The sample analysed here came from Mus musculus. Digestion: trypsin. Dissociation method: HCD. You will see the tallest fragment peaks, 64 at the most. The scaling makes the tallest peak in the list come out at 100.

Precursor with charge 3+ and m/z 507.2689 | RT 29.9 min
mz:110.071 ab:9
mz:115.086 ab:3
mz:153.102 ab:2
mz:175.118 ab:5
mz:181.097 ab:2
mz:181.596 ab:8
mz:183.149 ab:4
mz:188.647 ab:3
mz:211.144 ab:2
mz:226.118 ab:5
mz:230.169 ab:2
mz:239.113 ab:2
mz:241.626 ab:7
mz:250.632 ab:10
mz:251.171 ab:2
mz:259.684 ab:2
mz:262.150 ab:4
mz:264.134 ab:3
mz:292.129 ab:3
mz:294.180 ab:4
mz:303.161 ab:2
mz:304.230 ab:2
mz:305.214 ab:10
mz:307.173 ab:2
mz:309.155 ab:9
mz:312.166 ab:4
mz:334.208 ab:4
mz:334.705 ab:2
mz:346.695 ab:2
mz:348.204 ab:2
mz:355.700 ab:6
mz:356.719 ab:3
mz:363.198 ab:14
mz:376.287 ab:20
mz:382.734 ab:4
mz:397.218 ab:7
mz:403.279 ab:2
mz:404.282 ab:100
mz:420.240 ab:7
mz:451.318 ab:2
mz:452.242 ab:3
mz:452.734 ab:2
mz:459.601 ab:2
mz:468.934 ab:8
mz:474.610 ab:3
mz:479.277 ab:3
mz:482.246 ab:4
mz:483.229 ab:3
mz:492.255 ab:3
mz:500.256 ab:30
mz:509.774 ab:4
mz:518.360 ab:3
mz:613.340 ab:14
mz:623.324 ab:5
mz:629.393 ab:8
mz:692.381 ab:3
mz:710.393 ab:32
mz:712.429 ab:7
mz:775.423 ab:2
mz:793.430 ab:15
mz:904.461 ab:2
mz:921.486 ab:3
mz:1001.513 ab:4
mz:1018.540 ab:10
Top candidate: (+304.21)-VPQT(+79.97)PLHTSR
Certainty: 0.99
Other candidates: none close
PTMs: a TMTpro tag on the N-terminus and phosphorylation on T4; Monoisotopic mass: 1518.7880 Da; Precursor error: -2.1 ppm; Matched intensity: 75%; Protein: MAP kinase-activated protein kinase 2 (Mapkapk2, P49138); Taxon: Mus musculus; Neutral mass: 1518.785 Da
Marked peaks: {"110.071": "Imm-H", "175.118": "y1", "183.149": "internal PL-CO", "211.144": "internal PL", "226.118": "internal PQ", "239.113": "internal HT", "241.626": "y4-H2O^2", "250.632": "y4^2", "262.150": "y2", "305.214": "cleaved tag", "307.173": "y5^2", "346.695": "y6-H2O^2", "348.204": "internal PLH", "355.700": "y6^2", "363.198": "y3", "376.287": "a1", "397.218": "y7-H3PO4^2", "404.282": "b1", "474.610": "precursor-H3PO4^3", "482.246": "y4-H2O", "483.229": "y4-NH3", "500.256": "y4", "509.774": "y9-H3PO4^2", "613.340": "y5", "629.393": "b3", "692.381": "y6-H2O", "710.393": "y6", "712.429": "b4-H3PO4", "793.430": "y7-H3PO4", "921.486": "y8-H3PO4", "1018.540": "y9-H3PO4"}